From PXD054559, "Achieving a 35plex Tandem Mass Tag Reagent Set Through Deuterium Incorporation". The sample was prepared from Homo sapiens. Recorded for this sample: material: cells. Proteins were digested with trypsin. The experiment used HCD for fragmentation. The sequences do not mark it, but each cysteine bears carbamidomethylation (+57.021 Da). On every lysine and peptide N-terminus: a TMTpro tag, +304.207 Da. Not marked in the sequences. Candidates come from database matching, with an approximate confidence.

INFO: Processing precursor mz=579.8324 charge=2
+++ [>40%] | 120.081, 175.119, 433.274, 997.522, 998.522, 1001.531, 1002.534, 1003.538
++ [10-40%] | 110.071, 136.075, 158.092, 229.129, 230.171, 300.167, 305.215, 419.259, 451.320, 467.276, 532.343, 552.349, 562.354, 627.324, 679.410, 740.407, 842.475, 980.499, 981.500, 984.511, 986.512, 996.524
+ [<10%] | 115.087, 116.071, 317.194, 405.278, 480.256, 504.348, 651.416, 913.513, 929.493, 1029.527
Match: NIFYAAR (0.99)
Elemental formula: C48[13C]7H84N12[15N]2O13
Theoretical neutral mass: 1157.6518 Da
Mass error: -1.3 ppm
Observed mass: 1157.650 Da
Fragment annotation:
175.119 y1
120.081 F immonium
532.343 b2
679.410 b3
136.075 Y immonium
419.259 b1
158.092 y1-NH3
842.475 b4
305.215 intact tag
229.129 y2-NH3
300.167 y3-NH3
627.324 y5
740.407 y6
504.348 a2
480.256 y4
651.416 a3
913.513 b5
317.194 y3